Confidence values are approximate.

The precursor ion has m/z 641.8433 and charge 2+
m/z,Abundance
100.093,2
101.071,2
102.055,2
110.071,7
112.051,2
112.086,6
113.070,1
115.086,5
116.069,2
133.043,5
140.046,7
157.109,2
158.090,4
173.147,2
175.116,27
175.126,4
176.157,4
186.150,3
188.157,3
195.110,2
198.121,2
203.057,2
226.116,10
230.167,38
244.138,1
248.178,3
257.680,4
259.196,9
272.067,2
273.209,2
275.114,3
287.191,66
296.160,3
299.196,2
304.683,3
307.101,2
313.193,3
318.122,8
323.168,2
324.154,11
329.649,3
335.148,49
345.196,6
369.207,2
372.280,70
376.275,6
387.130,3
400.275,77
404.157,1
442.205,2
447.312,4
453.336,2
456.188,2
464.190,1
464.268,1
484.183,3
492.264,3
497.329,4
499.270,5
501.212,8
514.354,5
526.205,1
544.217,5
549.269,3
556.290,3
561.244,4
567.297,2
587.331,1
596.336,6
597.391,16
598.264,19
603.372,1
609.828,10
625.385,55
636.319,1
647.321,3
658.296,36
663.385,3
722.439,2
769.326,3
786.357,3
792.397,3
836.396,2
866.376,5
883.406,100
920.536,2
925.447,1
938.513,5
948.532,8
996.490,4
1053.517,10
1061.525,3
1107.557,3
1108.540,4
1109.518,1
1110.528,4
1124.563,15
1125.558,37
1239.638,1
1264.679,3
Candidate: (+229.16)-GIPQPPEC(+57.02)R
Reliability: 99%
Elemental formula: C52[13C]4H92N15[15N]O16S; Calculated monoisotopic mass: 1281.6702 Da; Matched intensity: 71%; Cleavages seen: 8 of 8; Precursor neutral mass: 1281.672 Da; Order not fixed by the main ion series: none
Fragment matches: imm. Q at 101.07; imm. E at 102.06; imm. R-NH3 at 112.09; imm. C(cam) at 133.04; y1-H2O at 157.11; y1-NH3 at 158.09; y1 at 175.12; PP internal at 195.11; PQ-CO internal at 198.12; PQ internal at 226.12; whole tag at 230.17; a1 at 259.20; b1 at 287.19; y2-NH3 at 318.12; PQP internal at 323.17; PPE internal at 324.15; y5 2+ at 329.65; y2 at 335.15; a2 at 372.28; PEC(+57.02) internal at 387.13; b2 at 400.28; y7 2+ at 442.21; y3 at 464.19; PPEC(+57.02) internal at 484.18; b3 at 497.33; y4-NH3 at 544.22; PQPPE internal at 549.27; y4 at 561.24; a4 at 597.39; b4 at 625.39; y5 at 658.30; b5 at 722.44; y6-NH3 at 769.33; y6 at 786.36; y7-NH3 at 866.38; y7 at 883.41; a7 at 920.54; b7 at 948.53; y8 at 996.49

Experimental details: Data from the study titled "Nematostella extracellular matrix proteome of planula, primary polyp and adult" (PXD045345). The specimen is from Nematostella vectensis. The sample: material: decellularized mesoglea (extracellular matrix). Proteins were cut into peptides with trypsin. Note that the instrument was Q Exactive.